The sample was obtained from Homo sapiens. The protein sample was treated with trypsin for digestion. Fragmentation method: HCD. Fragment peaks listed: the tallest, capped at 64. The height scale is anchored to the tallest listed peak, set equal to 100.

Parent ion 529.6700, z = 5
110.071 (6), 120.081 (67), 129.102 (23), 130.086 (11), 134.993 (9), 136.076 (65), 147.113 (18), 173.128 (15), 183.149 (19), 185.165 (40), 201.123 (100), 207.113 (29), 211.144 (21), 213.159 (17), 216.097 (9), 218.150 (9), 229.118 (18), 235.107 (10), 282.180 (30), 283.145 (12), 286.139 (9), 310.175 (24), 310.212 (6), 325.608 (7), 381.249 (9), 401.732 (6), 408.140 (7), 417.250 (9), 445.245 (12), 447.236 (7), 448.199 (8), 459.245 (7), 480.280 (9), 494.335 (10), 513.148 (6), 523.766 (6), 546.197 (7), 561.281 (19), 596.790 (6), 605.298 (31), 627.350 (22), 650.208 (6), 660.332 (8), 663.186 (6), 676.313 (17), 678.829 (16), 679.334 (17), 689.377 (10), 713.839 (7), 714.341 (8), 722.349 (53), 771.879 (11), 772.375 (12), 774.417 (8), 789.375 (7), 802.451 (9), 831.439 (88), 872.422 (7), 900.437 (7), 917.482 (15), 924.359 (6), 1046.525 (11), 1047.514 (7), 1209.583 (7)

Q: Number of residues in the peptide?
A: The peptide is 22 residues long.

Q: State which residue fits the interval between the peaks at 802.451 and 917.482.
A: Between the peaks lies a gap of 115.031, matching aspartate (D), for which the residue mass is 115.027.

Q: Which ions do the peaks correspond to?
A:
ion	m/z
y1 +K	147.113
y2 +Y	310.175
y3 +H	447.236
y4 +N	561.281
y5 +K	689.377
y6 +L	802.451
y6^2	401.732
y7 +D	917.482
y7^2	459.245
y8 +E	1046.525
y8^2	523.766
y9 +Y	1209.583
y9^2	605.298
y10^2 +F	678.829
y11^2 +S	722.349
y12^2 +V	771.879
b2 +VL	213.159
b3 +P	310.212
b5 +LA	494.335
y1-H2O	129.102
y1-NH3	130.086
y9-NH3^2	596.790
y11-NH3^2	713.839
a2	185.165
internal-TV-CO	173.128
internal-LP-CO	183.149
internal-TV	201.123
internal-AY-CO	207.113
internal-LP	211.144
internal-SQ	216.097
internal-DL	229.118
internal-AY	235.107
internal-PLA	282.180
internal-YED	408.140
internal-PLAY	445.245
internal-PLAYSQ	660.332
imm H	110.071
imm F	120.081
imm Y	136.076
y10^2+i	679.334
y11-NH3^2+i	714.341
y12^2+i	772.375

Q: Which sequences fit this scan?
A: VLPLAYSQETVSFYEDLKNHYK
Match confidence: very high

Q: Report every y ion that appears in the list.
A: y1, y2, y3, y4, y5, y6, y7, y8, y9, y10, y11 and y12.